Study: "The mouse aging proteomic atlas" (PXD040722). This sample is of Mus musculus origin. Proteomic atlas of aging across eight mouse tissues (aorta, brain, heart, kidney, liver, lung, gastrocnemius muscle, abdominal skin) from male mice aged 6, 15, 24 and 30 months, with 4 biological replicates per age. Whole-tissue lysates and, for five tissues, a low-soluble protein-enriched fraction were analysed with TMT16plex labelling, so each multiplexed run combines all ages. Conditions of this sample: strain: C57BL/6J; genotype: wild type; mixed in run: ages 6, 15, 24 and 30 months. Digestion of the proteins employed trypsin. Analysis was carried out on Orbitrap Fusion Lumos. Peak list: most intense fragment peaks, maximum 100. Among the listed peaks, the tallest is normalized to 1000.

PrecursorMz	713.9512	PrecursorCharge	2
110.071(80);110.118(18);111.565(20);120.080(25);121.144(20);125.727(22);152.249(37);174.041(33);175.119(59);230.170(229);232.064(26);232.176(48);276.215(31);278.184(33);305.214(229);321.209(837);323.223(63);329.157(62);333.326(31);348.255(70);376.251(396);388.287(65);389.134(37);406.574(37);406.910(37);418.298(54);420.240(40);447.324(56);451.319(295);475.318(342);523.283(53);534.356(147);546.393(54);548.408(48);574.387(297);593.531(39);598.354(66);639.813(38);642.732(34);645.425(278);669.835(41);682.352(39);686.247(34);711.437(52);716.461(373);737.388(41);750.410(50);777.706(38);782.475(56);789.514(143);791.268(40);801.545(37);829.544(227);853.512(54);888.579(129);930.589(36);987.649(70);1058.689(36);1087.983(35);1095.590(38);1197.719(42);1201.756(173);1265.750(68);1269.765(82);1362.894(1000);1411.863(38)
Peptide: [+304.2071]-AVVAALM[+15.9949]K[+304.2071] - firm
Chemical formula: C52[13C]14H117N11[15N]4O16S
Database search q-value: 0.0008
Precursor neutral mass: 1425.888 Da
Order not shown by the fragments: none
Peak labels: 305.214 [whole tag], 348.255 [a1], 376.251 [b1], 447.324 [a2], 451.319 [y1], 475.318 [b2], 534.356 [y2-CH4SO], 546.393 [a3], 574.387 [b3], 598.354 [y2], 645.425 [b4], 711.437 [y3], 716.461 [b5], 782.475 [y4], 789.514 [y5-CH4SO], 801.545 [a6], 829.544 [b6], 853.512 [y5], 888.579 [y6-CH4SO], 987.649 [y7-CH4SO]